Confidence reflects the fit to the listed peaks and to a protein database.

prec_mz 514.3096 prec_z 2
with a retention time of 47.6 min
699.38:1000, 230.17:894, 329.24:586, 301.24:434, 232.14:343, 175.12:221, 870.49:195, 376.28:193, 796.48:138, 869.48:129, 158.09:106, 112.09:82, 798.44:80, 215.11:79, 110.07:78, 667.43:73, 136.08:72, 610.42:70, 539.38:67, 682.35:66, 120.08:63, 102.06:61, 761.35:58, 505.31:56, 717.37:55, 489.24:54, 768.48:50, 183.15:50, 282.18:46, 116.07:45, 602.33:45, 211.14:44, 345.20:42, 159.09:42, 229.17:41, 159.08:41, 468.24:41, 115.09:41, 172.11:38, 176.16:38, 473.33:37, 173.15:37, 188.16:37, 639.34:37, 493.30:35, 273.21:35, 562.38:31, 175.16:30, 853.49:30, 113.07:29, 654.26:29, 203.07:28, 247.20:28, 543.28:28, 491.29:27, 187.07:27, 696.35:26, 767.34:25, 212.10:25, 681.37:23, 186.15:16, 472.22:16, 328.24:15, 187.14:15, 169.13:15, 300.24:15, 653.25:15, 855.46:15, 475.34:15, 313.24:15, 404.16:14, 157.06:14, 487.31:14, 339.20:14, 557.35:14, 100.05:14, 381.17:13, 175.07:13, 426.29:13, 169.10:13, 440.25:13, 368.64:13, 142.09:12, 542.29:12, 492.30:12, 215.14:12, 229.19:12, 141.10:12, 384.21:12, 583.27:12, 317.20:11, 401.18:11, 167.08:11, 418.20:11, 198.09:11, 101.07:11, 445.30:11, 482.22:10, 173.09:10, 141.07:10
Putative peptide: [TMT6plex]-VPLAGEGR 99%
PTMs: a TMT 6/10/11-plex tag on the N-terminus | Elemental formula: C42[13C]4H79N12[15N]O13 | Monoisotopic mass: 1026.6025 Da | From protein: Large ribosomal subunit protein bL9m (Mrpl9, Q99N94) | Location: 59-66
Ions assigned: y1 175.12, y2 232.14, y4 418.20, y5 489.24, y6 602.33, y7 699.38, b1 329.24, b2 426.29, b3 539.38, b4 610.42, b5 667.43, b6 796.48, y1-17 158.09, y2-17 215.11, y4-17 401.18, y5-17 472.22, y7-18 681.37, y7-17 682.35, a1 301.24, a6 768.48, int. GE-28 159.08, int. PL-28 183.15, int. GE 187.07, int. PL 211.14, int. PLA 282.18, int. PLAG 339.20, int. PLAGE 468.24, imm. E 102.06, imm. R-17 112.09, whole tag 230.17

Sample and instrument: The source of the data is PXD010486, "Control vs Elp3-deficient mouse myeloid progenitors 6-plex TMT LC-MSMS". The sample was taken from Mus musculus. The sample: material: bone marrow myeloid progenitor cells (Lineage- Sca1- Kit+); genotypes mixed: control (Elp3 floxed) and Elp3-deficient (Elp3 floxed vav-iCre), 3 each. Enzyme used for proteolysis: trypsin. The peptides were measured on Q Exactive.